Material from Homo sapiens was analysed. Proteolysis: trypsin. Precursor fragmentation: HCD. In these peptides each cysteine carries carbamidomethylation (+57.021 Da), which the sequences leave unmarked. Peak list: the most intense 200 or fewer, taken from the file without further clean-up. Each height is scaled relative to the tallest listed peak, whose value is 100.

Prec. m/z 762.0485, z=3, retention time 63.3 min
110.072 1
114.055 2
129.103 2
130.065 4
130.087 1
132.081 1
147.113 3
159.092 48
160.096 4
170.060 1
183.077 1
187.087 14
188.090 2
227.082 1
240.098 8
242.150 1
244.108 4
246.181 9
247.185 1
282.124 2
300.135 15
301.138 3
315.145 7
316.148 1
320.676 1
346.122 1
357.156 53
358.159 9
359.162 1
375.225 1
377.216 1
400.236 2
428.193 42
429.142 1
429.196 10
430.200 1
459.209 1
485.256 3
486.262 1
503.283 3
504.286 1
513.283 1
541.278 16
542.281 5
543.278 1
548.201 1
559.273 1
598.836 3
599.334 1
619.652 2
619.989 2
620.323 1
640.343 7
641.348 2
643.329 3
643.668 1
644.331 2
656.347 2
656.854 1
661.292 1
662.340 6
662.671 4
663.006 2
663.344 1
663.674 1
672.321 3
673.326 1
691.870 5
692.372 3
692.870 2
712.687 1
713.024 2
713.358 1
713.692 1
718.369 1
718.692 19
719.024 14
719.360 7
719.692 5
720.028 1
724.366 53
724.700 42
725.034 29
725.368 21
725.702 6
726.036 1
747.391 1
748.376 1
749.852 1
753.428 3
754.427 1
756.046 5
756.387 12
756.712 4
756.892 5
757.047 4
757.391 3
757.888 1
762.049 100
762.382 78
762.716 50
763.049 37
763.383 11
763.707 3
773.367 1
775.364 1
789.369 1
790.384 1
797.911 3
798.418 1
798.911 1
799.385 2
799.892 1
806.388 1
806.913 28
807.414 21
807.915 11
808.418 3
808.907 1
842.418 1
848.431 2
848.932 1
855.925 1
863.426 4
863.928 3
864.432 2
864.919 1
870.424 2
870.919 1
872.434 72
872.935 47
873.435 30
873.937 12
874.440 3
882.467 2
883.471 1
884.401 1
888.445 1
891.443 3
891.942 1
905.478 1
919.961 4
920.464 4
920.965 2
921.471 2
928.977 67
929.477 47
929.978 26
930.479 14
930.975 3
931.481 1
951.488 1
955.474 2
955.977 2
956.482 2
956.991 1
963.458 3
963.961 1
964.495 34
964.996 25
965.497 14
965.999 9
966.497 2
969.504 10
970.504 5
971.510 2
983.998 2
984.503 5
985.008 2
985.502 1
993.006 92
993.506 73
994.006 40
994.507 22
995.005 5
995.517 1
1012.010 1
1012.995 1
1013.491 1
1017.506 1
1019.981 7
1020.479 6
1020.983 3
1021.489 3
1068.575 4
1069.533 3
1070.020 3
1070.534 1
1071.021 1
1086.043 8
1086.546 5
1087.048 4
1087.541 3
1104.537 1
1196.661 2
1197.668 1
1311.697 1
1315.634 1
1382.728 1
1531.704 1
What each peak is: imm H = 110.072; b_1+ = 114.055; y_1-H2O+ = 129.103; y_1-NH3+ = 130.087; y_1+ = 147.113; imm W = 159.092; imm W 13C = 160.096; internal GAI = 242.150; internal WG = 244.108; y_2+ = 246.181; y_2+ 13C = 247.185; b_2-H2O+ = 282.124; b_2+ = 300.135; b_2+ 13C = 301.138; internal WGA = 315.145; internal VSE = 316.148; y_5++ = 320.676; b_3+ = 357.156; b_3+ 13C = 358.159; b_3+ 13C2 = 359.162; y_3+ = 375.225; y_6++ = 377.216; b_4+ = 428.193; b_4+ 13C = 429.196; b_4+ 13C2 = 430.200; y_8++ = 485.256; y_4+ = 503.283; y_4+ 13C = 504.286; a_5+ = 513.283; b_5+ = 541.278; b_5+ 13C = 542.281; y_10++ = 598.836; y_10++ 13C = 599.334; y_5+ = 640.343; y_5+ 13C = 641.348; y_17+++ = 643.329; y_17+++ 13C = 643.668; y_11++ = 656.347; y_11++ 13C = 656.854; y_18+++ = 662.340; y_18+++ 13C = 662.671; y_18+++ 13C2 = 663.006; y_18+++ 13C3 = 663.344; b_6+ = 672.321; b_6+ 13C = 673.326; y_12++ = 691.870; y_12++ 13C = 692.372; y_12++ 13C2 = 692.870; y_19+++ = 724.366; y_19+++ 13C = 724.700; y_19+++ 13C2 = 725.034; y_19+++ 13C3 = 725.368; y_13-H2O++ = 747.391; y_6+ = 753.428; y_6+ 13C = 754.427; precursor-H2O+++ = 756.046; y_13++ = 756.387; y_13++ 13C = 756.892; y_13++ 13C2 = 757.391; y_13++ 13C3 = 757.888; precursor+++ = 762.049; precursor+++ 13C = 762.382; precursor+++ 13C2 = 762.716; precursor+++ 13C3 = 763.049; b_7+ = 773.367; y_14-H2O++ = 797.911; y_14-H2O++ 13C = 798.418; y_14++ = 806.913; y_14++ 13C = 807.414; y_14++ 13C2 = 807.915; y_14++ 13C3 = 808.418; y_15-H2O++ = 863.426; y_15-H2O++ 13C = 863.928; y_15-H2O++ 13C2 = 864.432; y_15++ = 872.434; y_15++ 13C = 872.935; y_15++ 13C2 = 873.435; y_15++ 13C3 = 873.937; y_7+ = 882.467; y_7+ 13C = 883.471; b_8-H2O+ = 884.401; y_16-H2O++ = 919.961; y_16-H2O++ 13C = 920.464; y_16-H2O++ 13C2 = 920.965; y_16-H2O++ 13C3 = 921.471; y_16++ = 928.977; y_16++ 13C = 929.477; y_16++ 13C2 = 929.978; y_16++ 13C3 = 930.479; y_8-H2O+ = 951.488; y_17++ = 964.495; y_17++ 13C = 964.996; y_17++ 13C2 = 965.497; y_17++ 13C3 = 965.999; y_8+ = 969.504; y_8+ 13C = 970.504; y_8+ 13C2 = 971.510; y_18-H2O++ = 983.998; y_18-NH3++ = 984.503; y_18-NH3++ 13C = 985.008; y_18-NH3++ 13C2 = 985.502; y_18++ = 993.006; y_18++ 13C = 993.506; y_18++ 13C2 = 994.006; y_18++ 13C3 = 994.507; b_18++ = 1019.981; b_18++ 13C = 1020.479; b_18++ 13C2 = 1020.983; b_18++ 13C3 = 1021.489; y_9+ = 1068.575; y_19++ = 1086.043; y_19++ 13C = 1086.546; y_19++ 13C2 = 1087.048; y_19++ 13C3 = 1087.541; y_10+ = 1196.661; y_10+ 13C = 1197.668; y_11+ = 1311.697; b_12+ = 1315.634; y_12+ = 1382.728; b_14+ = 1531.704
Best candidate: (ac)-AWGAIMTEADKVSELHQEVK - very high
Mass error: +1.4 ppm; Bond coverage: 19 of 19; Protein match: Protein kinase C and casein kinase substrate in neurons protein 1 (PACSIN1, Q9BY11); Protein's organism: Homo sapiens; Observed mass: 2283.124 Da; Residues whose order the peaks leave open: none